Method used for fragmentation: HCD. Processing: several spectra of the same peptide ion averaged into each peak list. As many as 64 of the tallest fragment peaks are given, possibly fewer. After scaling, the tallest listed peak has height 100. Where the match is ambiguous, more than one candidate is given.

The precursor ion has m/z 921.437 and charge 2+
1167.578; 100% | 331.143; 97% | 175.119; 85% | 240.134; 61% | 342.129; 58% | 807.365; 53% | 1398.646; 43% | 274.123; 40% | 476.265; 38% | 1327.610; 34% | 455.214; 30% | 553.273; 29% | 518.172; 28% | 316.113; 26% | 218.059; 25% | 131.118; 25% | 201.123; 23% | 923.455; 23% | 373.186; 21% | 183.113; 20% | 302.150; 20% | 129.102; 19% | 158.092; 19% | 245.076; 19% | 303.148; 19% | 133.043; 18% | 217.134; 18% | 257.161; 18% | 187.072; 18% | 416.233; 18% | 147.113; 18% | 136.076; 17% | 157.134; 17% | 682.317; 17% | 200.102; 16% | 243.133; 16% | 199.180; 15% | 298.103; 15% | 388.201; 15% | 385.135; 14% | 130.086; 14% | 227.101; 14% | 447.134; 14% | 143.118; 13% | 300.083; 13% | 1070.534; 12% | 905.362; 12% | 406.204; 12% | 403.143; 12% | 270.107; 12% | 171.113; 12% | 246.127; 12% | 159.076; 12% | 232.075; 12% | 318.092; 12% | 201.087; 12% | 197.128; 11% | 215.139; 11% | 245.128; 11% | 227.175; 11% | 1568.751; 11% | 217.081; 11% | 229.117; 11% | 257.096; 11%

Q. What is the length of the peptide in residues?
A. Residue count: 17.

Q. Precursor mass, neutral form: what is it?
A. Evaluating 2 × (m/z − 1.00728) gives 1840.859 Da.

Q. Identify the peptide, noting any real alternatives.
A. LC(+57.02)GIAC(+57.02)PFGAIEFSGSR (confidence 99%)

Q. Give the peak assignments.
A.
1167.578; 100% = y11 | 331.143; 97% = b3 | 175.119; 85% = y1 | 240.134; 61% = ? | 342.129; 58% = ? | 807.365; 53% = ? | 1398.646; 43% = y13 | 274.123; 40% = b2 | 476.265; 38% = ? | 1327.610; 34% = y12 | 455.214; 30% = ? | 553.273; 29% = y5 | 518.172; 28% = ? | 316.113; 26% = ? | 218.059; 25% = internal C(+57.02)G | 131.118; 25% = ? | 201.123; 23% = ? | 923.455; 23% = y9 | 373.186; 21% = internal PFGA | 183.113; 20% = ? | 302.150; 20% = internal PFG | 129.102; 19% = ? | 158.092; 19% = y1-NH3 | 245.076; 19% = ? | 303.148; 19% = a3 | 133.043; 18% = imm. C(cam) | 217.134; 18% = internal PF-CO | 257.161; 18% = ? | 187.072; 18% = ? | 416.233; 18% = ? | 147.113; 18% = ? | 136.076; 17% = ? | 157.134; 17% = ? | 682.317; 17% = y6 | 200.102; 16% = ? | 243.133; 16% = internal IE | 199.180; 15% = ? | 298.103; 15% = ? | 388.201; 15% = ? | 385.135; 14% = ? | 130.086; 14% = ? | 227.101; 14% = ? | 447.134; 14% = ? | 143.118; 13% = internal GI-CO | 300.083; 13% = ? | 1070.534; 12% = y10 | 905.362; 12% = ? | 406.204; 12% = y4 | 403.143; 12% = ? | 270.107; 12% = ? | 171.113; 12% = internal GI | 246.127; 12% = a2 | 159.076; 12% = ? | 232.075; 12% = internal AC(+57.02) | 318.092; 12% = ? | 201.087; 12% = ? | 197.128; 11% = ? | 215.139; 11% = internal IE-CO | 245.128; 11% = internal PF | 227.175; 11% = ? | 1568.751; 11% = y15 | 217.081; 11% = ? | 229.117; 11% = ? | 257.096; 11% = ?

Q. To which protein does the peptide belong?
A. Formate hydrogenlyase subunit 2 (hycB, P0AAK1), residues 87 to 103.

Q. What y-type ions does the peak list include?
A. y1, y4, y5, y6, y9, y10, y11, y12, y13 and y15.

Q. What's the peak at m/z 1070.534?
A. Ion y10 is the peak at m/z 1070.534: the last 10 residues (FGAIEFSGSR), charge 1+.

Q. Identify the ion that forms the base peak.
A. The peak at m/z 1167.578 belongs to y11, i.e. the last 11 residues (PFGAIEFSGSR), charge 1+.